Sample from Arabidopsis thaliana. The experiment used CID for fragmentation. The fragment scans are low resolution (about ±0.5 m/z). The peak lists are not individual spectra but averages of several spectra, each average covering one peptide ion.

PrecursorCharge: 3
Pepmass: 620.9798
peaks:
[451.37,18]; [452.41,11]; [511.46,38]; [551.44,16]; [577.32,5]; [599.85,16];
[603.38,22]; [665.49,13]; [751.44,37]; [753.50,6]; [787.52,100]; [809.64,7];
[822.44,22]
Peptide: [+304.2054]-FVNSGTEAC[+57.0215]M[+15.9949]GVLR
Posterior probability: 90%
Lower-ranked matches: none
PTMs: an iTRAQ 8-plex tag on the N-terminus, carbamidomethylation on C9 and oxidation on M10 | Molecular formula: C71[13C]7H129N22[15N]O25S2 | Monoisotopic mass: 1859.9177 Da | Explained intensity: 75% | Bond coverage: 6 of 13
Fragment ions: b7-H2O²⁺ = 511.46; b2 = 551.44; b3 = 665.49; y6 = 751.44; b12²⁺ = 787.52; b5 = 809.64; y7 = 822.44